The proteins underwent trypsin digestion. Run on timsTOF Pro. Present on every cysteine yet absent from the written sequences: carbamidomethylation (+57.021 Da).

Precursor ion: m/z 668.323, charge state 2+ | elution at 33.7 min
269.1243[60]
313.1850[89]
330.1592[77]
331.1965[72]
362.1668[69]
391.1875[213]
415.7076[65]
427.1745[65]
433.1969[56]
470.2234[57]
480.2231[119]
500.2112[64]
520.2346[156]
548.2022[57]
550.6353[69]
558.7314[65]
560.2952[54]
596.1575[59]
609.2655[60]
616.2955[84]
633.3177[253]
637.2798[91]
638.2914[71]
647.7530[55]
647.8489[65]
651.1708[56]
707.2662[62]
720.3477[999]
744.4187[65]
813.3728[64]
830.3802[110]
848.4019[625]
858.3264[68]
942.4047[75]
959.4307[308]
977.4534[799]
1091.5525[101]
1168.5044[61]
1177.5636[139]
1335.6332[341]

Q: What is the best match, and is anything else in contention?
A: {"ASSLEQSLESER": 0.99}

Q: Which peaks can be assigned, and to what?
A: y6 = 720.35; y8 = 977.45; y7 = 848.40; prec = 1335.63; y8-H2O = 959.43; y5 = 633.32; y3 = 391.19; y4 = 520.23; y10 = 1177.56; y8-H2O++ = 480.22; b6 = 616.30; y7-H2O++ = 415.71; b5-H2O = 470.22